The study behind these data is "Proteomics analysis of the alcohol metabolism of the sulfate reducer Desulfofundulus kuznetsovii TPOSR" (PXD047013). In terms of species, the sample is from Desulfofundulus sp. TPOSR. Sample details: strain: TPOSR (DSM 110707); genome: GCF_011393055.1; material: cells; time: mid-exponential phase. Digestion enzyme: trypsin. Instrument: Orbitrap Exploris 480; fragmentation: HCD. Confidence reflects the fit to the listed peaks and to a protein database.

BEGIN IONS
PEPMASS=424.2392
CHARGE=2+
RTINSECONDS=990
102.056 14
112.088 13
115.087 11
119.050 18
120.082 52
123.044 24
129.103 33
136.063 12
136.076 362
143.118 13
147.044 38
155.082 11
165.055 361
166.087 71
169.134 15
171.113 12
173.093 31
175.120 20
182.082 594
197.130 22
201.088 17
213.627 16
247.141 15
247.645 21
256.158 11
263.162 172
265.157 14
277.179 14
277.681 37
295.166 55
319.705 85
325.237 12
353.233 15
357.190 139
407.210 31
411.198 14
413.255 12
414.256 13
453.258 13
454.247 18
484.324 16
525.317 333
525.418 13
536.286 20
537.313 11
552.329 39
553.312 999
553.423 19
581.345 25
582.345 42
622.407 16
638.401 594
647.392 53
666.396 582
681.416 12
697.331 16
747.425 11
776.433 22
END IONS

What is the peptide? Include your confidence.
AERPVIY
Confidence: 0.99

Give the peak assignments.
102.056 [imm. E], 112.088 [imm. R-NH3], 136.076 [imm. Y], 169.134 [int(PV-CO)], 173.093 [a(2)], 182.082 [y(1)], 197.130 [int(PV)], 201.088 [b(2)], 295.166 [y(2)], 353.233 [int(RPV)], 357.190 [b(3)], 454.247 [b(4)], 525.317 [a(5)], 536.286 [b(5)-NH3], 553.312 [b(5)], 638.401 [a(6)], 647.392 [y(5)], 666.396 [b(6)], 776.433 [y(6)]

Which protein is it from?
Acetolactate synthase (SAMN02745219_01104, A0A1M6E5E3, Desulfofundulus thermosubterraneus), residues 202 to 208; the same sequence is also encoded elsewhere (other genes: 1).